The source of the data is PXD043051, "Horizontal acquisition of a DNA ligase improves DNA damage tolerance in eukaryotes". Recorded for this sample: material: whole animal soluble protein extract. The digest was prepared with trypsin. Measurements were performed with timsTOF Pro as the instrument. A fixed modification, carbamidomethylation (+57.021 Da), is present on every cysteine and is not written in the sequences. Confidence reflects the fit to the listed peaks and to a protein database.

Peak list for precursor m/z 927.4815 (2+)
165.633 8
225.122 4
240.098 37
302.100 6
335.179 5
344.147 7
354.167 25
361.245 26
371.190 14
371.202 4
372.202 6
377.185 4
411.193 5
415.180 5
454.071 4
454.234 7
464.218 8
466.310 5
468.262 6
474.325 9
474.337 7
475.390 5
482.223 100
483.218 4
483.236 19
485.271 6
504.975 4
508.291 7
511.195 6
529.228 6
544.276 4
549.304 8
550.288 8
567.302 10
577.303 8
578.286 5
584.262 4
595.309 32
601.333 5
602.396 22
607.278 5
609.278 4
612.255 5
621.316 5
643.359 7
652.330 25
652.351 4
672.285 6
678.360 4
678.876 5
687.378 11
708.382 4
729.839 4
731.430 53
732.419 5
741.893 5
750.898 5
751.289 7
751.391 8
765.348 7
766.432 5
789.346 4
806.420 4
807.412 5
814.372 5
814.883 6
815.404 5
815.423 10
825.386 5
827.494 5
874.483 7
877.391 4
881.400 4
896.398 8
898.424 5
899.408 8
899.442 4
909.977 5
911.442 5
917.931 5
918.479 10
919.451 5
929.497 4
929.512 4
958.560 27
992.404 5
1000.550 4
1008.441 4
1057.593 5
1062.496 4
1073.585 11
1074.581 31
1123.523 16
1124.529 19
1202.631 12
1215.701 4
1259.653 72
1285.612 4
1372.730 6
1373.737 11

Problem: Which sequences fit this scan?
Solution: [-17.0265]-QIEQLGEDNIEQLITK
Probability: 99%

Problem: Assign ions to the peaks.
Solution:
- 361.245: y3
- 474.325: y4
- 602.396: y5
- 731.430: y6
- 958.560: y8
- 1073.585: y9
- 1202.631: y10
- 1259.653: y11
- 1372.730: y12
- 750.898: y13++
- 815.423: y14++
- 225.122: b2
- 354.167: b3
- 482.223: b4
- 595.309: b5
- 652.330: b6
- 896.398: b8
- 1123.523: b10
- 827.494: y7-NH3
- 621.316: y11-H2O++
- 678.360: y12-NH3++
- 741.893: y13-H2O++
- 806.420: y14-H2O++
- 464.218: b4-H2O
- 577.303: b5-H2O
- 578.286: b5-NH3
- 918.479: prec-H2O++
- 302.100: GED internal
- 371.190: IEQ internal
- 415.180: LGED internal
- 1124.529: b10 13C